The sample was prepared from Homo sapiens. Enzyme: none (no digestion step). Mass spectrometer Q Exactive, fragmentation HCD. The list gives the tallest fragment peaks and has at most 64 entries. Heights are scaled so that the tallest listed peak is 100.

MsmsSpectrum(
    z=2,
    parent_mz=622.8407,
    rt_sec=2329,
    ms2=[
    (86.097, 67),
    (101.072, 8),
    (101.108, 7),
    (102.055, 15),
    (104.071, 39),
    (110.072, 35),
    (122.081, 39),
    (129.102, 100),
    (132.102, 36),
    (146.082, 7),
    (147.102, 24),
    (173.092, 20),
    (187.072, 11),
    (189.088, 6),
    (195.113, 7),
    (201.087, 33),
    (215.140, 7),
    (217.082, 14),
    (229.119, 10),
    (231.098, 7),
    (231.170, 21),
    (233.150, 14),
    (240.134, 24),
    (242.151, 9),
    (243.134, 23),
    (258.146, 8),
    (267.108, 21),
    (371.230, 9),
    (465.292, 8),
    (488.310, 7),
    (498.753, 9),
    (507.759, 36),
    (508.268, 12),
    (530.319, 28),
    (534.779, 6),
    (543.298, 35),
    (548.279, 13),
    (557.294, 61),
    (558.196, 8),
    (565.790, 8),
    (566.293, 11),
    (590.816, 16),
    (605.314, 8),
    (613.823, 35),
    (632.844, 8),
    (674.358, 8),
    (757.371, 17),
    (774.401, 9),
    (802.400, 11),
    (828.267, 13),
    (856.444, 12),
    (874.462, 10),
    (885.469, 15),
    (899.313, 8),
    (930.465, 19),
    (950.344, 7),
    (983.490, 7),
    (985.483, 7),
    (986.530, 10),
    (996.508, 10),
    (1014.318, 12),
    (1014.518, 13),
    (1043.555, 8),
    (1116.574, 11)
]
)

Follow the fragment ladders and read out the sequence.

The neutral mass is 1243.667 Da for the 2+ precursor at m/z 622.8407.

Series: y; read from: C-terminus; start: water plus a proton (19.018):
y1 132.102: +113.084 = L/I
y2 231.170: +99.068 = V
y4 488.310: +257.140 = perhaps E + K, or R + T (order unknown)
y 874.462: +386.152 = a gap that this step does not resolve
y 1116.574: +242.112 = perhaps E + L/I, or N + Q (order unknown)
How far from the last y ion to MH+? 128.10 = K

b ladder, starting at 1.007 for a proton, read from the N-terminus:
b2 258.146: +257.139 = perhaps E + K, or R + T (order unknown)
b3 371.230: +113.084 = L/I
b 757.371: +386.141 = a gap that this step does not resolve
b 885.469: +128.098 = K
b 1014.518: +129.049 = E
From: last b ion; to: whole peptide (MH+ - H2O); difference: 212.15 = perhaps L/I + V (order unknown)

Joining the ladders at b 258.146 and y 1116.574: 129.04 = E

Putting the steps together: KEL{386.141}KEVL. This is not a full sequence. L is written for L/I.

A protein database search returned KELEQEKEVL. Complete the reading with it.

386.141 = EQE (calculated 386.144)
The whole peptide comes to 1243.666 Da, against 1243.667 measured.

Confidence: confident
Peaks accounted for: y1 (132.102); y2 (231.170); y4 (488.310); y7 (874.462); y9 (1116.574); b2 (258.146); b3 (371.230); b6 (757.371); b7 (885.469); b8 (1014.518); b8^2 (507.759); b9^2 (557.294); y7-H2O (856.444); b2-H2O (240.134); b8-H2O (996.508); b8-H2O^2 (498.753); a1 (101.108); imm(L/I) (86.097); imm(Q) (101.072); imm(E) (102.055)